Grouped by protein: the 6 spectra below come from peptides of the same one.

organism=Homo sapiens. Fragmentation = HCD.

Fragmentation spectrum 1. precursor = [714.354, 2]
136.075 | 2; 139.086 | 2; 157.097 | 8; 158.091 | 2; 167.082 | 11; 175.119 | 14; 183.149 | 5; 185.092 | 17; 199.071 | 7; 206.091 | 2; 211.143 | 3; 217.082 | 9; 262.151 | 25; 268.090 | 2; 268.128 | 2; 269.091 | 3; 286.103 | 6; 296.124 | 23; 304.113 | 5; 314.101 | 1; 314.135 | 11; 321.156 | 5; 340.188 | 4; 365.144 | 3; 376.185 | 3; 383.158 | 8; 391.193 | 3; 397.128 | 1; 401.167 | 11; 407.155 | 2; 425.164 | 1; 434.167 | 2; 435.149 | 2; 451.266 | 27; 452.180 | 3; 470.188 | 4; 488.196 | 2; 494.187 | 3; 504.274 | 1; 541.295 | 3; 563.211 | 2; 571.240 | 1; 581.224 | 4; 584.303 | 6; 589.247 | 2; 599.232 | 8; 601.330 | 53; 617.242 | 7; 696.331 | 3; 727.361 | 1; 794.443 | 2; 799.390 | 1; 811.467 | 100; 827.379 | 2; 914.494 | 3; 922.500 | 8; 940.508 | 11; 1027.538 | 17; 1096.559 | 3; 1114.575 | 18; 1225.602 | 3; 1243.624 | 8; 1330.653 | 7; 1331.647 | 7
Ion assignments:
- 175.12: y1+ +R
- 262.15: y2+ +S
- 391.19: y3+ +E
- 504.27: y4+ +L
- 601.33: y5+ +P
- 811.47: y7+ +PI
- 940.51: y8+ +E
- 1027.54: y9+ +S
- 1114.58: y10+ +S
- 1243.62: y11+ +E
- 1330.65: y12+ +S
- 185.09: b2+ +PS
- 314.14: b3+ +E
- 401.17: b4+ +S
- 488.20: b5+ +S
- 617.24: b6+ +E
- 827.38: b8+ +PI
- 158.09: y1-NH3+
- 584.30: y5-NH3+
- 794.44: y7-NH3+
- 922.50: y8-H2O+
- 1096.56: y10-H2O+
- 1225.60: y11-H2O+
- 167.08: b2-H2O+
- 296.12: b3-H2O+
- 383.16: b4-H2O+
- 470.19: b5-H2O+
- 599.23: b6-H2O+
- 157.10: a2+
- 589.25: a6+
- 183.15: PI-CO internal
- 199.07: SE-H2O internal
- 211.14: PI internal
- 217.08: SE internal
- 286.10: SES-H2O internal
- 304.11: SES internal
- 340.19: EPI internal
- 1331.65: y12+ isotope
Peptide: PSESSEPIPLESR - very strong, 99%

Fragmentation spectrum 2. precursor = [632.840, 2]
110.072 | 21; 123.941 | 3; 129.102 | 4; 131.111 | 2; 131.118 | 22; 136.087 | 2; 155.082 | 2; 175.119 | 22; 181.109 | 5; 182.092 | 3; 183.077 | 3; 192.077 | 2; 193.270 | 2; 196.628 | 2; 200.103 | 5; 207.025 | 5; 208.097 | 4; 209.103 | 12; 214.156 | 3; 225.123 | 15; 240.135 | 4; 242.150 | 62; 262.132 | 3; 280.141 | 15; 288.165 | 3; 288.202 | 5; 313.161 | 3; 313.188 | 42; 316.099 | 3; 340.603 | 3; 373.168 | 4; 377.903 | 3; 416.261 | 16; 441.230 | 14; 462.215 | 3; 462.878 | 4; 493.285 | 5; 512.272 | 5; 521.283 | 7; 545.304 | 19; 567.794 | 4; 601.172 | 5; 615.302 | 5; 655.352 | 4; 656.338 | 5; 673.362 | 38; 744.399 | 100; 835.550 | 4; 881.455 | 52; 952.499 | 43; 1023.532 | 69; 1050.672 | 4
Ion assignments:
- 175.12: y1+ +R
- 288.20: y2+ +I
- 416.26: y3+ +Q
- 545.30: y4+ +E
- 673.36: y5+ +Q
- 744.40: y6+ +A
- 881.46: y7+ +H
- 441.23: y7++
- 952.50: y8+ +A
- 1023.53: y9+ +A
- 512.27: y9++
- 242.15: b2+ +LQ
- 313.19: b3+ +A
- 521.28: b5+ +AH
- 655.35: y5-H2O+
- 656.34: y5-NH3+
- 225.12: b2-NH3+
- 214.16: a2+
- 493.29: a5+
- 181.11: AH-CO internal
- 200.10: QA internal
- 209.10: AH internal
- 280.14: AAH internal
- 110.07: Imm-H
Peptide: LQAAHAQEQIR - very strong, 99%

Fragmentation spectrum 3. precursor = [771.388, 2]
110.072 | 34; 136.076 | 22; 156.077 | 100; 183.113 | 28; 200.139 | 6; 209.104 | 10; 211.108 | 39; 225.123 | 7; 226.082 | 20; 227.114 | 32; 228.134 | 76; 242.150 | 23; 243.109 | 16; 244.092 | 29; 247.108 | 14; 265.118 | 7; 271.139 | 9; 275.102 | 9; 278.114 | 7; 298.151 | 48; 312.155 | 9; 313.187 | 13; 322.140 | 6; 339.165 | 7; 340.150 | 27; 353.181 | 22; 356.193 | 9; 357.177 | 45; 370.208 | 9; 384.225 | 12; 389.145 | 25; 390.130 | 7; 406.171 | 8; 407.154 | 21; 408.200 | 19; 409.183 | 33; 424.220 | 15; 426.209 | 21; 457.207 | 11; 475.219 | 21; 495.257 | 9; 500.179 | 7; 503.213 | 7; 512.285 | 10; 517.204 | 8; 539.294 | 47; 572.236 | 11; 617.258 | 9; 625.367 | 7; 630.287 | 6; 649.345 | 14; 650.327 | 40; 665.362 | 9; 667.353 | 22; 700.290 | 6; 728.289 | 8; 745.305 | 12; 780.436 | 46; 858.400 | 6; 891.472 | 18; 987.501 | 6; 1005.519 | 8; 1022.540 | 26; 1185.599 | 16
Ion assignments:
- 156.08: y1+ +H
- 227.11: y2+ +A
- 298.15: y3+ +A
- 426.21: y4+ +Q
- 539.29: y5+ +L
- 667.35: y6+ +Q
- 780.44: y7+ +L
- 1022.54: y9+ +NQ
- 1185.60: y10+ +Y
- 228.13: b2+ +LN
- 357.18: b3+ +E
- 209.10: y2-H2O+
- 408.20: y4-H2O+
- 409.18: y4-NH3+
- 650.33: y6-NH3+
- 891.47: y8-NH3+
- 1005.52: y9-NH3+
- 211.11: b2-NH3+
- 339.17: b3-H2O+
- 340.15: b3-NH3+
- 503.21: b4-NH3+
- 617.26: b5-NH3+
- 858.40: b7-NH3+
- 200.14: a2+
- 226.08: NE-H2O internal
- 242.15: QL internal
- 243.11: NQ internal
- 244.09: NE internal
- 271.14: QAA internal
- 278.11: YN internal
- 313.19: LQA internal
- 356.19: NQL internal
- 370.21: QLQ internal
- 384.23: LQAA internal
- 389.15: NEY-H2O internal
- 406.17: YNQ internal
- 407.15: NEY internal
- 110.07: Imm-H
- 136.08: Imm-Y
Peptide: LNEYNQLQLQAAH - very strong, 99%

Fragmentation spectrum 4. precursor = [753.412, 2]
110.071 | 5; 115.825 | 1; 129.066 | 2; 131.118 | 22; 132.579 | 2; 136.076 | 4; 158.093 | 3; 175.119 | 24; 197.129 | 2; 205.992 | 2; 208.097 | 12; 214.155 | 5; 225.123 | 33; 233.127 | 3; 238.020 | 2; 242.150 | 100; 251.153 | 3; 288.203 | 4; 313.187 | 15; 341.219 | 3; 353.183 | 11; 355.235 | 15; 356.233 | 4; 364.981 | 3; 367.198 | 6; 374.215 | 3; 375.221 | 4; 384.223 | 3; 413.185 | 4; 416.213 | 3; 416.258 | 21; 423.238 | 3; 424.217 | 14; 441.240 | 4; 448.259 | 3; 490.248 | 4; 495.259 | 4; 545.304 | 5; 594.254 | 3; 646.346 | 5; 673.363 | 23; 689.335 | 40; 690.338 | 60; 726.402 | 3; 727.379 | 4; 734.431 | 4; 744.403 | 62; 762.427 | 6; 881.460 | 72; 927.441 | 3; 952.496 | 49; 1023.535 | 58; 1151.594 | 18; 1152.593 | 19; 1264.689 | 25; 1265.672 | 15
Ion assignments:
- 175.12: y1+ +R
- 288.20: y2+ +I
- 416.26: y3+ +Q
- 545.30: y4+ +E
- 673.36: y5+ +Q
- 744.40: y6+ +A
- 881.46: y7+ +H
- 952.50: y8+ +A
- 1023.54: y9+ +A
- 1151.59: y10+ +Q
- 242.15: b2+ +LQ
- 355.24: b3+ +L
- 762.43: b7+
- 158.09: y1-NH3+
- 727.38: y6-NH3+
- 225.12: b2-NH3+
- 214.16: a2+
- 734.43: a7+
- 313.19: LQA internal
- 384.22: LQAA internal
- 110.07: Imm-H
- 1152.59: y10+ isotope
Peptide: LQLQAAHAQEQIR - very strong, 99%

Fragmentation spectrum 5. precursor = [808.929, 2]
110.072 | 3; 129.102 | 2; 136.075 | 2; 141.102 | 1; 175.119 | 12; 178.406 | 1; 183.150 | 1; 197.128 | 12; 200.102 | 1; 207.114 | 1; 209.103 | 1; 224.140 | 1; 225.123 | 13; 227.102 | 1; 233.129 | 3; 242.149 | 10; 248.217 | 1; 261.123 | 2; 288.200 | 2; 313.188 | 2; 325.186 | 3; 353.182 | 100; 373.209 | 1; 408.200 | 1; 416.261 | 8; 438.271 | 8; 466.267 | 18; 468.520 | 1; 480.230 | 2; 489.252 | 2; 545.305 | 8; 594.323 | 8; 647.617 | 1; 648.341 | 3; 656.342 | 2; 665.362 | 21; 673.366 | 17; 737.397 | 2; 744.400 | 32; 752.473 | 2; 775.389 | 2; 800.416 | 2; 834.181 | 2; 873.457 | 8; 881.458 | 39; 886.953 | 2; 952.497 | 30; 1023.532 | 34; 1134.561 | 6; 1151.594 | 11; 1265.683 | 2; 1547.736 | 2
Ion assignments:
- 175.12: y1+ +R
- 288.20: y2+ +I
- 416.26: y3+ +Q
- 545.31: y4+ +E
- 673.37: y5+ +Q
- 744.40: y6+ +A
- 881.46: y7+ +H
- 952.50: y8+ +A
- 1023.53: y9+ +A
- 1151.59: y10+ +Q
- 225.12: b2+ +(-17.03)-QL
- 353.18: b3+ +Q
- 466.27: b4+ +L
- 594.32: b5+ +Q
- 665.36: b6+ +A
- 873.46: b8+ +AH
- 656.34: y5-NH3+
- 1134.56: y10-NH3+
- 207.11: b2-H2O+
- 648.34: b6-NH3+
- 197.13: a2+
- 325.19: a3+
- 438.27: a4+
- 800.42: prec-NH3++
- 200.10: QA internal
- 209.10: AH internal
- 242.15: LQ internal
- 313.19: LQA internal
- 408.20: QAAH internal
- 110.07: Imm-H
Peptide: (-17.03)-QLQLQAAHAQEQIR - very strong, 99%

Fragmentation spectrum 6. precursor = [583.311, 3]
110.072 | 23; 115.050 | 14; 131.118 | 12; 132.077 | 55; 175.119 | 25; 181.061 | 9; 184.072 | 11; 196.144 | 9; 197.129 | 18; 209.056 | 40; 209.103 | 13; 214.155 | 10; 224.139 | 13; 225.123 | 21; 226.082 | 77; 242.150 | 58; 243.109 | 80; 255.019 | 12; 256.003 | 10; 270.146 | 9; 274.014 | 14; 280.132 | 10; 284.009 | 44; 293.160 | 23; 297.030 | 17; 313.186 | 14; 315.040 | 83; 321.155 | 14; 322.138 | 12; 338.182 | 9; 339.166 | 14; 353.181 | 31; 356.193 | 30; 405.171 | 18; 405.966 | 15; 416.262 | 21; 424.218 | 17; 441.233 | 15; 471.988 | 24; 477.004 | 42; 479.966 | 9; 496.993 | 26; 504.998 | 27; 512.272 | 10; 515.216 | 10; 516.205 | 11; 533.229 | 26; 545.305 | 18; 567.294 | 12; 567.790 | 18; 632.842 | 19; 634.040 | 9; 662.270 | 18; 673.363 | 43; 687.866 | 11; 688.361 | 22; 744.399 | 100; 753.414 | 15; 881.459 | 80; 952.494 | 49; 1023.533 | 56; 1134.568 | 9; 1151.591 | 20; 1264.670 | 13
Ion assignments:
- 175.12: y1+ +R
- 416.26: y3+ +QI
- 545.31: y4+ +E
- 673.36: y5+ +Q
- 744.40: y6+ +A
- 881.46: y7+ +H
- 441.23: y7++
- 952.49: y8+ +A
- 1023.53: y9+ +A
- 512.27: y9++
- 1151.59: y10+ +Q
- 1264.67: y11+ +L
- 632.84: y11++
- 753.41: y13++ +LQ
- 243.11: b2+ +NQ
- 356.19: b3+ +L
- 1134.57: y10-NH3+
- 567.29: y10-H2O++
- 567.79: y10-NH3++
- 687.87: y12-H2O++
- 688.36: y12-NH3++
- 226.08: b2-NH3+
- 338.18: b3-H2O+
- 339.17: b3-NH3+
- 209.10: AH internal
- 214.16: QL-CO internal
- 242.15: QL internal
- 313.19: LQA internal
- 110.07: Imm-H
Peptide: NQLQLQAAHAQEQIR - very strong, 99%

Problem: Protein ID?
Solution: Alpha-S1-casein (CSN1S1, P47710).

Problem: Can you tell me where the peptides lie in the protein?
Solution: PSESSEPIPLESR (30-42), LNEYNQLQLQAAH (106-118), NQLQLQAAHAQEQIR (110-124), QLQLQAAHAQEQIR (111-124), LQLQAAHAQEQIR (112-124), LQAAHAQEQIR (114-124).

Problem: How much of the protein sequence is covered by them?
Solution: Coverage = 32/185 residues = 17%.